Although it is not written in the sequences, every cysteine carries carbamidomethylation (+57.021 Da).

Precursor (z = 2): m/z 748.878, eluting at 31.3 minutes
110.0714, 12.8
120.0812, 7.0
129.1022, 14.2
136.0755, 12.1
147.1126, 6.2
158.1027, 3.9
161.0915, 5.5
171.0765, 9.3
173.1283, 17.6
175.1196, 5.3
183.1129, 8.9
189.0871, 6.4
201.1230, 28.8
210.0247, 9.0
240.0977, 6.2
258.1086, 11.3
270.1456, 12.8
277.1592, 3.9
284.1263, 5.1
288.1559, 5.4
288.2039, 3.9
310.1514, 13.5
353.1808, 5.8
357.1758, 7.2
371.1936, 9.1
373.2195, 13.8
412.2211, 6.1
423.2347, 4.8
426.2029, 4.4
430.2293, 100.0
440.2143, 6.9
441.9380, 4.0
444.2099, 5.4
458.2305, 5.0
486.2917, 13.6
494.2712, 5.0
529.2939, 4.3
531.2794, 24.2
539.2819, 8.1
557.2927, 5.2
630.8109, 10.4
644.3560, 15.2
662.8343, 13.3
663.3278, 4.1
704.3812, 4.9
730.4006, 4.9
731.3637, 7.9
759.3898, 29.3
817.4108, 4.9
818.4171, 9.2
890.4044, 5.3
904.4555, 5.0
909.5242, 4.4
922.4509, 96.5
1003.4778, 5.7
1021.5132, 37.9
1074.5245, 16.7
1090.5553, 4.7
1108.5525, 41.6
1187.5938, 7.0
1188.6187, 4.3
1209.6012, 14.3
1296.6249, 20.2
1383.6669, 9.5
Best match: LSSTSVYDLTPGEK
Probability correct: 0.99
Modified residues: none
Theoretical neutral mass: 1495.7406 Da
Matched intensity: 68%
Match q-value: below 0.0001
Protein: Bromodomain adjacent to zinc finger domain protein 1A (BAZ1A, Q9NRL2)
Residues: 600-613
Species: Homo sapiens
Stretches of unproven order: P11-E13
Peaks accounted for:
430.2293,y4
922.4509,y8
1108.5525,y10
1021.5132,y9
759.3898,y7
201.1230,b2
531.2794,y5
1296.6249,y12
173.1283,a2
644.3560,y6
1209.6012,y11
129.1022,y1-H2O
270.1456,b3-H2O
136.0755,imm Y
1383.6669,y13
171.0765,ST-H2O internal
371.1936,b4-H2O
183.1129,b2-H2O
189.0871,ST internal
147.1126,y1
412.2211,y4-H2O
161.0915,ST-CO internal
288.1559,b3
557.2927,b6-H2O
284.1263,PGE internal
458.2305,b5-H2O
904.4555,y8-H2O
1090.5553,y10-H2O

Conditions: The sample under study is from Homo sapiens. The study asks how the deubiquitinase JOSD2 promotes non-small cell lung cancer growth, and it identifies LKB1 as a substrate whose kinase activity JOSD2 suppresses. The sample: material: cell lysate affinity pull-down. Protein cleavage by trypsin. Mass spectrometer Q Exactive Plus, fragmentation HCD.